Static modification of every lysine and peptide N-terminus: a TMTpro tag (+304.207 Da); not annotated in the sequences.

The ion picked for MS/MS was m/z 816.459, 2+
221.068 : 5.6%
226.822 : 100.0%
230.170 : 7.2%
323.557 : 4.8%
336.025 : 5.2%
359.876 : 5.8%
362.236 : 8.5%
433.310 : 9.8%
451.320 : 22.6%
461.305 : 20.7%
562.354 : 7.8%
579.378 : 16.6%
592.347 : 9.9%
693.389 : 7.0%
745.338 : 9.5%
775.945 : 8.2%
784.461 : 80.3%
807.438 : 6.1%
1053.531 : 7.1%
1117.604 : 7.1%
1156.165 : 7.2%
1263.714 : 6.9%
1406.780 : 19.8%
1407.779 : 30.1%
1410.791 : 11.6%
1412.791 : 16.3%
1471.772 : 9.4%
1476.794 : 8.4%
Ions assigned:
  451.32 y1
  579.38 y2
  362.24 b1
  461.31 b2
  592.35 b3
  693.39 b4
  807.44 b5
  1053.53 b7
  562.35 y2-NH3
  1117.60 b8-CH4SO
  433.31 a2
  784.46 prec-CH4SO^2
Best candidate: GVMTNM(ox)VQK (near certain, 99%)
Elemental formula: C57[13C]14H124N14[15N]4O20S2
Bonds covered: 7 of 8
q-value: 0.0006

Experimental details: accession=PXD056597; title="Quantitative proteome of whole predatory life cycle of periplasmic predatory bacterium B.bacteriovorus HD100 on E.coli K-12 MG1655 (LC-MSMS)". The biological source of the sample is Bdellovibrio bacteriovorus HD100. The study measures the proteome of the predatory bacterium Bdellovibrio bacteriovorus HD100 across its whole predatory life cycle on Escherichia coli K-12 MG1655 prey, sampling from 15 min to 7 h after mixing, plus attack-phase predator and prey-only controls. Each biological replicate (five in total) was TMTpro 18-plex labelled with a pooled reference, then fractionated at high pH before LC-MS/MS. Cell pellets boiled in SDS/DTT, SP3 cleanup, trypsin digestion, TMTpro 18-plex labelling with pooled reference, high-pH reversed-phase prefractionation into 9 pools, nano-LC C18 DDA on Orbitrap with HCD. Experimental condition: strain: HD100 and K-12 MG1655; material: cell pellet; genotype: wild type; medium: Ca/HEPES buffer. The protease used was trypsin. Acquired on Orbitrap Fusion Lumos.